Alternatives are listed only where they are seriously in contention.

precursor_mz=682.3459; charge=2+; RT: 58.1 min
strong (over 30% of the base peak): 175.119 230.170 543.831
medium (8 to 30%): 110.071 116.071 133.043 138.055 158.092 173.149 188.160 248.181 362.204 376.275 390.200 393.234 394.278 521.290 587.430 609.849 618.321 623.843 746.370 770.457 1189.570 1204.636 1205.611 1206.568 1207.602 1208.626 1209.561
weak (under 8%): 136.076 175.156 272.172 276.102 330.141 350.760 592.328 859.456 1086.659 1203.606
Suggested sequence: (tmt)-C(cam)INEISAGDR, probability 0.75
Precursor neutral mass: 1362.677 Da
Peaks accounted for: y1 = 175.119, y6 = 618.321, b1 = 390.200, b4 = 746.370, b5 = 859.456, b9 = 1189.570, y1-NH3 = 158.092, y3-NH3 = 330.141, a1 = 362.204, immonium C(cam) = 133.043, intact tag = 230.170

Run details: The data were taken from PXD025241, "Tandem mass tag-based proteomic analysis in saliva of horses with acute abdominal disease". The sample analysed here came from Equus caballus. The study asks how the salivary proteome of horses changes with acute abdominal disease, to find possible biomarkers. Saliva from diseased horses and healthy horses was labelled with TMT 6-plex and run in multiplexed sets, each containing a pooled internal standard. Sample details: material: saliva; mixed conditions: acute abdominal disease and healthy horses with pooled internal standard. Digest: trypsin. Instrument used: Q Exactive Plus.